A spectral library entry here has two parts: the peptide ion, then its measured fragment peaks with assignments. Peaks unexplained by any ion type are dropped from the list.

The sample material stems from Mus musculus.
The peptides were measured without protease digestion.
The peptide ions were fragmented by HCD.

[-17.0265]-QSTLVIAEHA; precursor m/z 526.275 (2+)
110.07	269	imm. H
181.06	29	b2-H2O
185.13	26	internal IA
185.16	104	internal LV-CO
187.14	129	internal TL-CO
209.10	114	y2-H2O
213.16	65	internal LV
215.14	48	internal TL
227.11	999	y2
239.11	18	internal EH-CO
249.10	95	internal EH-H2O
267.11	137	internal EH
282.11	87	b3-H2O
284.20	20	internal VIA
300.12	139	b3
338.15	281	y3-H2O
356.16	202	y3
385.21	582	a4
395.19	206	b4-H2O
409.18	42	y4-H2O
413.20	669	b4
427.19	525	y4
451.23	137	internal IAEH
484.28	70	a5
512.27	135	b5
522.27	48	y5-H2O
540.28	734	y5
621.33	18	y6-H2O
639.35	327	y6
752.43	27	y7
Conf.: almost certain, 99%

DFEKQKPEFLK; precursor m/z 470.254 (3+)
120.08	523	imm. F
129.10	975	y1-H2O
130.09	273	y1-NH3
147.11	254	y1
235.11	999	a2
260.20	71	y2
263.10	193	b2
317.18	183	y5^2
374.17	118	internal PEF
407.27	76	y3
431.91	150	y10^3
464.58	71	parent-NH3^3
509.31	116	y8^2
564.83	126	y9-H2O^2
573.83	134	y9^2
633.36	274	y5
Conf.: almost certain, 99%

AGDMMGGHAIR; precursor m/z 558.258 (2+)
104.05	142	imm. M
110.07	87	imm. H
129.07	145	b2
175.12	236	y1
219.08	75	internal DM-CO
244.09	790	b3
247.08	55	internal DM
288.20	81	y2
304.10	66	internal GDM
305.68	69	y6^2
323.15	45	internal GGHA
347.14	63	a4
359.24	109	y3
371.20	144	y7^2
375.13	117	b4
436.72	137	y8^2
494.23	69	y9^2
496.30	93	y4
522.74	83	y10^2
553.32	141	y5
610.34	999	y6
741.38	564	y7
872.42	115	y8
Conf.: almost certain, 99%